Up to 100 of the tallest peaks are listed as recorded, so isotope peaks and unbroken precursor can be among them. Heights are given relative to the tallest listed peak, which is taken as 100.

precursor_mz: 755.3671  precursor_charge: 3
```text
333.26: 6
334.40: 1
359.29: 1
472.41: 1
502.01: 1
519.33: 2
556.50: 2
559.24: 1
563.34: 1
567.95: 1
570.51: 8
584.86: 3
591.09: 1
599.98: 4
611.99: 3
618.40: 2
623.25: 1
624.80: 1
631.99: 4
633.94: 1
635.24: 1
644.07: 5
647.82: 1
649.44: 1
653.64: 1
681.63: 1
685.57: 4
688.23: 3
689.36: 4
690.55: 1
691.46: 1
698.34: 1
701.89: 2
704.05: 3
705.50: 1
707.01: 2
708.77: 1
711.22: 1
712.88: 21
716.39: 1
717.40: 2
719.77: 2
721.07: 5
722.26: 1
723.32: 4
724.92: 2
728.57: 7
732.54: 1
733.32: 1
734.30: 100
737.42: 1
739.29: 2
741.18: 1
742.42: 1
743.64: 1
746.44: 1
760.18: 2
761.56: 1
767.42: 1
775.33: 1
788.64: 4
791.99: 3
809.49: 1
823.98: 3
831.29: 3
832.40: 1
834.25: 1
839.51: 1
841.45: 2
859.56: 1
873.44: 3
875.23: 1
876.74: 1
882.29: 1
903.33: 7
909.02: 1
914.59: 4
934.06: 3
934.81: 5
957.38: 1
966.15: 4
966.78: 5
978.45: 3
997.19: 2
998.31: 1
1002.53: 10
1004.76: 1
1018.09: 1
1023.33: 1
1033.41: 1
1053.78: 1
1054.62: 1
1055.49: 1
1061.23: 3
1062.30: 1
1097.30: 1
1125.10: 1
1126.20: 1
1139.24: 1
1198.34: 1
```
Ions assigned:
y3 +GTR	333.26
y7	689.36
y9 +AA	831.29
y10 +M(+15.99)	978.45
y12++ +HM(+15.99)	631.99
b4	688.23
b6 +SQ	903.33
b7 +V	1002.53
b8++ +H	570.51
b9++ +M(+15.99)	644.07
b10++ +M(+15.99)	717.40
b13++ +AAA	823.98
b14++ +V	873.44
y7 iso1	690.55
y9 iso1	832.40
What it could be:
1) (+229.16)-ELSESQVHM(+15.99)M(+15.99)AAAVADGTR - 0.99
Modifications: a TMT 6/10/11-plex tag on the N-terminus, oxidation on M9 and oxidation on M10 | Protein: A-kinase anchor protein 12 (AKAP12, Q02952) | Residues: 883-901 | Protein's organism: Homo sapiens

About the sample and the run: The sample originates from Homo sapiens. Sample conditions: run type: fraction series; material: hiPSC-derived pancreatic endocrine cells and adult pancreatic islets (mixed in TMT pool); extract: basic pH reversed-phase peptide fraction. Enzyme used for proteolysis: trypsin. Acquired on Orbitrap Fusion with CID. Fragment tolerance: 0.5 m/z.